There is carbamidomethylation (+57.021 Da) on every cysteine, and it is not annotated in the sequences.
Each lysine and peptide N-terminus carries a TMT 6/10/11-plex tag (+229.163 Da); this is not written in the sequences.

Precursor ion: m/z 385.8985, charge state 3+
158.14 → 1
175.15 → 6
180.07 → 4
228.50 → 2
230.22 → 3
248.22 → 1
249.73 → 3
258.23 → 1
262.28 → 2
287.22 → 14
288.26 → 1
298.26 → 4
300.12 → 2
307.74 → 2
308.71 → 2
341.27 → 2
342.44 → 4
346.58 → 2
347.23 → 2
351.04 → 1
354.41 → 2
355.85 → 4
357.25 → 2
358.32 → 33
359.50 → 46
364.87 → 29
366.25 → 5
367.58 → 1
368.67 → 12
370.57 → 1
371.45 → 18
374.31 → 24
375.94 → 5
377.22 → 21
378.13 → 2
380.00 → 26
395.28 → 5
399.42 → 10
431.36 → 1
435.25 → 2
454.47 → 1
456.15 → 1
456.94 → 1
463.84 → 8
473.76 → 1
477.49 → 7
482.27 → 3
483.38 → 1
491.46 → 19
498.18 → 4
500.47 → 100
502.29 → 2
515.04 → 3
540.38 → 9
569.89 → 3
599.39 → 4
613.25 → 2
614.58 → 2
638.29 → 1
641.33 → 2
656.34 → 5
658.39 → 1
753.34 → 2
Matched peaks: 175.15 (y1) | 262.28 (y2) | 287.22 (b1) | 341.27 (y3-H2O) | 358.32 (a2) | 359.50 (y3) | 380.00 (parent-H2O+++) | 399.42 (b6++) | 435.25 (y8++) | 491.46 (b8++) | 540.38 (b4) | 641.33 (b5)
Proposed peptide: GVPGTRPSR
Match confidence: 99%
Next best: nothing close
Mods: only the fixed ones | Formula: C46[13C]4H87N16[15N]O14 | Calculated mass: 1154.6723 Da | Mass error: +1.2 ppm | Cleavages seen: 6 of 8 | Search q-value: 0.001 | Protein match: N-acylglucosamine 2-epimerase (PAPYR_3440, A0ABQ8UMJ9) | Protein positions: 175-183 | Species: Paratrimastix pyriformis | Neutral mass: 1154.674 Da | Order taken from the database: V2-G4

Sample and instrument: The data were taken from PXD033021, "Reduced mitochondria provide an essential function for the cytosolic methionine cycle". This sample is of Paratrimastix pyriformis origin. Sample details: material: cells; tmt channels: differential centrifugation subcellular fractions (LOPIT). Peptides were generated by digestion with trypsin. MS2 spectra: CID, acquired on Orbitrap Fusion. Expect fragment mass errors of up to 0.5 m/z.